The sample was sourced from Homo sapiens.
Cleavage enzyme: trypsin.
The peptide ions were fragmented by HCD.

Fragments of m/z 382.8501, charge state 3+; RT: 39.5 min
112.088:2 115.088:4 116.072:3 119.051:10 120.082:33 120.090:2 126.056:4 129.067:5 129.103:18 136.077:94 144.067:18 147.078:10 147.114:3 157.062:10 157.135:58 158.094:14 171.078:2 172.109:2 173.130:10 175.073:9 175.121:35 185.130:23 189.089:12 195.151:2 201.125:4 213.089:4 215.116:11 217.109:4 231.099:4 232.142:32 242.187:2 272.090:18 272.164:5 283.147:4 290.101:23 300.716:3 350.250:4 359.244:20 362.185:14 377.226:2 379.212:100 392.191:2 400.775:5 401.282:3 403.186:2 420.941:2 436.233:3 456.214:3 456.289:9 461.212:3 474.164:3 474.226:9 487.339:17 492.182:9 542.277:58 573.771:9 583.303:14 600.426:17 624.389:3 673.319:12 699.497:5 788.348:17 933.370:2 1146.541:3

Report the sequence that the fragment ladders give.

The precursor m/z of 382.8501 at charge 3+ translates to a neutral mass of 1145.528 Da.

y ions in order from the C-terminus, measured from water plus a proton (19.018):
y1 175.121: +156.103 = R
y2 232.142: +57.021 = G
y3 379.212: +147.070 = F
y4 542.277: +163.065 = Y
y5 673.319: +131.042 = M
y6 788.348: +115.029 = D
Step from the final y ion to the whole peptide (MH+): 358.19 = a gap that this step does not resolve

Take a proton (1.007) as the start and read the b series from the N-terminus:
b2 185.130: +184.123 = a gap, perhaps A + L/I
b3 272.164: +87.034 = S
b5 474.226: +202.062 = a gap, perhaps A + M, or D + S

Given the precursor mass, the b ion at 272.164 and the y ion at 788.348 break bonds that are 87.03 apart: S

Combined: (184.123 Da)SSDMYFGR. These steps give only the mass of each gap.

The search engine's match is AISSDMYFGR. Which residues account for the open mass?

AI accounts for the 184.123 gap (calc. 184.121).
Peptide mass: 1145.518 Da (calculated).

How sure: 99%
Fragment assignments:
- 112.088: imm(R-NH3)
- 120.082: imm(F)
- 136.077: imm(Y)
- 147.078: SS-CO internal
- 157.062: SS-H2O internal
- 157.135: a2
- 158.094: y1-NH3
- 173.130: IS-CO internal
- 175.073: SS internal
- 175.121: y1
- 185.130: b2
- 201.125: IS internal
- 215.116: y2-NH3
- 232.142: y2
- 272.090: SSD-H2O internal
- 272.164: b3
- 290.101: SSD internal
- 362.185: y3-NH3
- 379.212: y3
- 403.186: ISSD internal
- 456.214: b5-H2O
- 474.226: b5
- 542.277: y4
- 573.771: precursor^2
- 673.319: y5
- 788.348: y6
- 1146.541: precursor